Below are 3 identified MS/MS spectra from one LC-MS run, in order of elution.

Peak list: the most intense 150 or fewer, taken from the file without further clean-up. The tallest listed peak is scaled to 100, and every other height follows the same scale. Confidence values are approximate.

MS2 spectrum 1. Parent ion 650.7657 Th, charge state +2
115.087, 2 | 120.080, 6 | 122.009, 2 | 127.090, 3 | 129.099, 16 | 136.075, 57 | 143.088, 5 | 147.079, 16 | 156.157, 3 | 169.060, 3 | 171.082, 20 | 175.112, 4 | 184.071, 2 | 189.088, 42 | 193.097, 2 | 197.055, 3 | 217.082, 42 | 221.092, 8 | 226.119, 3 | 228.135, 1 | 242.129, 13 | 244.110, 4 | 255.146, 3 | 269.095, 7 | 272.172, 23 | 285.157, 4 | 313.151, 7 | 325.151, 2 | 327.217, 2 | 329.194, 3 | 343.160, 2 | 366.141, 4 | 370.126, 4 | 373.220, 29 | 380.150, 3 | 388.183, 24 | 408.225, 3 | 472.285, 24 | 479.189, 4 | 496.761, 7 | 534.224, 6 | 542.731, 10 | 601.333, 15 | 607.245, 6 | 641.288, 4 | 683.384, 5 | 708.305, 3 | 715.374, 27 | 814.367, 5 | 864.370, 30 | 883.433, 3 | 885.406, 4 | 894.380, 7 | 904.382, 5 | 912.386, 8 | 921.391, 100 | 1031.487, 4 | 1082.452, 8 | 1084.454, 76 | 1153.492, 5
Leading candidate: SEYGC(+45.99)NEVTPR [very high]
Marked peaks: y8 (921.391), y9 (1084.454), immonium Y (136.075), a2 (189.088), b2 (217.082), y7 (864.370), y3 (373.220), y6 (715.374), y4 (472.285), y2 (272.172), y5 (601.333), y9++ (542.731), internal YG (221.092), b3 (380.150), y2-NH3 (255.146), internal YG-CO (193.097), internal NEV (343.160), internal NEV-H2O (325.151)

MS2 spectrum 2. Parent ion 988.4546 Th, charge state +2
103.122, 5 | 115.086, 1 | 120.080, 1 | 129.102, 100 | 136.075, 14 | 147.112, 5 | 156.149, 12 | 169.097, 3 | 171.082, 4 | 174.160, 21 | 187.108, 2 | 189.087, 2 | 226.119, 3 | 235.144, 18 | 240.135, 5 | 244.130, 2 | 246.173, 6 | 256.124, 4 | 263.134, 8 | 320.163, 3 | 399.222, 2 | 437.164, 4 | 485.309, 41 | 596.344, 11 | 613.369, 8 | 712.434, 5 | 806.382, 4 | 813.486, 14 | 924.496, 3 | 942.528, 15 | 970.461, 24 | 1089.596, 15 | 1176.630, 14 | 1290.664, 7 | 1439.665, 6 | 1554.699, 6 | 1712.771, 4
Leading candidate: VYGTDC(+45.99)NSFETVQPAAVK picked at isotope +1 [very high]
Marked peaks: y1-H2O (129.102), y5 (485.309), a2 (235.144), y10 (1089.596), y9 (942.528), immonium Y (136.075), y11 (1176.630), y8 (813.486), y6-NH3 (596.344), y6 (613.369), y12 (1290.664), y13 (1439.665), y14 (1554.699), y7 (712.434), y1 (147.112), internal PAA (240.135), y16 (1712.771), b3 (320.163), internal PA (169.097), internal QP (226.119), immonium F (120.080)

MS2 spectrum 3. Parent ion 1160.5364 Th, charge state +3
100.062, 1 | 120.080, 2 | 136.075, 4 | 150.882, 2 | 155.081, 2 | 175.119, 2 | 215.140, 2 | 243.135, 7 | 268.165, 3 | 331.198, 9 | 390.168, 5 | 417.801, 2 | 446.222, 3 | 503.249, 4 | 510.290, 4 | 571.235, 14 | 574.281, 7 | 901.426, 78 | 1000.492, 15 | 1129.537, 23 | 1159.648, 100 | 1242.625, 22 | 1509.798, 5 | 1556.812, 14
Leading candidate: LESAFANEGFLGYQYEC(+45.99)PGLIEVPTEQDPSK picked at isotope +2 [high]
Marked peaks: y8 (901.426), y10 (1129.537), y11 (1242.625), y9 (1000.492), internal PTEQD (571.235), y3 (331.198), y5 (574.281), b2 (243.135), y14 (1509.798), internal PGLIE (510.290), immonium Y (136.075), internal PGL (268.165), y4 (446.222), immonium F (120.080), a2 (215.140), internal PG (155.081)

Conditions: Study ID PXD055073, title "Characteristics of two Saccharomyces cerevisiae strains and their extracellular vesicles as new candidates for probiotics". Species: Saccharomyces cerevisiae. Dried EV pellets were lysed in SDS/TCEP, alkylated with MMTS, processed by SP3 and digested with trypsin. Peptides ran on an Evosep One with an 88-min C18 gradient and an Orbitrap Exploris 480, positive-mode DDA with HCD. Recorded for this sample: material: extracellular vesicles. Cleavage enzyme: trypsin.